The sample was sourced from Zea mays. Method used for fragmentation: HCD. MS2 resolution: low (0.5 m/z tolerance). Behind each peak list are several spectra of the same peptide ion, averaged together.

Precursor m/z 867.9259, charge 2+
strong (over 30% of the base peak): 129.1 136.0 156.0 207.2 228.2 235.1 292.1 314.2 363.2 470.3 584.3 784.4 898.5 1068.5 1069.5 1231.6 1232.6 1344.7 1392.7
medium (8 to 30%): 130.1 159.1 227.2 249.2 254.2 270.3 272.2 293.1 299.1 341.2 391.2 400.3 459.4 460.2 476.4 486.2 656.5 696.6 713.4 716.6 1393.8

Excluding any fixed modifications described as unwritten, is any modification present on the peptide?
Nope.

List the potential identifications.
#1 YAGVLYGLNAENGVSAH (confidence 0.99)

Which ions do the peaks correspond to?
156.0 [y1+], 227.2 [y2+], 314.2 [y3+], 470.3 [y5+], 584.3 [y6+], 713.4 [y7+], 784.4 [y8+], 898.5 [y9+], 1068.5 [y11+], 1231.6 [y12+], 1344.7 [y13+], 235.1 [b2+], 292.1 [b3+], 391.2 [b4+], 486.2 [b5-H2O+], 207.2 [a2+], 363.2 [a4+], 476.4 [a5+], 1069.5 [y11+ M+1], 1232.6 [y12+ M+1]

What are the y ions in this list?
y1, y2, y3, y5, y6, y7, y8, y9, y11, y12 and y13.

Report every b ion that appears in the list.
b2, b3 and b4.

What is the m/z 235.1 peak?
The peak at m/z 235.1 is b2+: the first 2 residues (YA), charge 1+.